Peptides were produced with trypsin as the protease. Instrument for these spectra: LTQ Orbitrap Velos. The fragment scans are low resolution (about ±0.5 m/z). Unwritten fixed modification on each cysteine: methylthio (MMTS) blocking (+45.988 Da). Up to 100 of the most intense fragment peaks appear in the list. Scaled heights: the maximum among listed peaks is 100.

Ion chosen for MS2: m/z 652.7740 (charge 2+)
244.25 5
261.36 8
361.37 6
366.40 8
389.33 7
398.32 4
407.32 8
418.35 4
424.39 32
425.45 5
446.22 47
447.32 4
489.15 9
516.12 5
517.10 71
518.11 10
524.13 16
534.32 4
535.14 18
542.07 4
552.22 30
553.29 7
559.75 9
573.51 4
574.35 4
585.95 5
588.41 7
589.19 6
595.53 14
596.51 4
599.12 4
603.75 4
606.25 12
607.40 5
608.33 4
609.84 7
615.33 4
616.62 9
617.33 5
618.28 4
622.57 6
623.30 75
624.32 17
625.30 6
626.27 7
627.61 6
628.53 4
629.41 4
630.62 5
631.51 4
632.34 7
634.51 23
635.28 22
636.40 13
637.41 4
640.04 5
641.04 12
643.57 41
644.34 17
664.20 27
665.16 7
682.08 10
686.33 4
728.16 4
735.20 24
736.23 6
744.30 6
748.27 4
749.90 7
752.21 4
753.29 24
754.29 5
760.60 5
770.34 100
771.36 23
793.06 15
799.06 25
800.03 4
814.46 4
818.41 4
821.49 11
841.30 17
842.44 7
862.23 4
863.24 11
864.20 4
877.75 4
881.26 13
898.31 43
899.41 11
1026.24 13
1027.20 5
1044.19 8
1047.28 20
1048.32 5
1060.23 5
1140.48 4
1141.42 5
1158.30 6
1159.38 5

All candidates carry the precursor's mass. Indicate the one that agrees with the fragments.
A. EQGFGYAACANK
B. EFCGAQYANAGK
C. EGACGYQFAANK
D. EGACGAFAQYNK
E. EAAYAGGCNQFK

Candidate D, EGACGAFAQYNK. b and y ion matches: 10 for A, 5 for B, 11 for C, 18 for D and 4 for E.

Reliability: very strong
Peak annotations: 261.36 y_2 | 424.39 y_3 | 425.45 y_3 M+1 | 446.22 b_5-H2O | 447.32 b_5-H2O M+1 | 517.10 b_6-H2O | 518.11 b_6-H2O M+1 | 524.13 y_9++ | 534.32 y_4-H2O | 535.14 b_6 | 552.22 y_4 | 553.29 y_4 M+1 | 559.75 y_10++ | 606.25 y_5-NH3 | 607.40 y_5-NH3 M+1 | 623.30 y_5 | 624.32 y_5 M+1 | 643.57 precursor-H2O++ | 664.20 b_7-H2O | 665.16 b_7-H2O M+1 | 682.08 b_7 | 735.20 b_8-H2O | 736.23 b_8-H2O M+1 | 753.29 b_8 | 754.29 b_8 M+1 | 770.34 y_6 | 771.36 y_6 M+1 | 841.30 y_7 | 842.44 y_7 M+1 | 863.24 b_9-H2O | 881.26 b_9 | 898.31 y_8 | 899.41 y_8 M+1 | 1026.24 b_10-H2O | 1047.28 y_9 | 1048.32 y_9 M+1 | 1140.48 b_11-H2O | 1141.42 b_11-NH3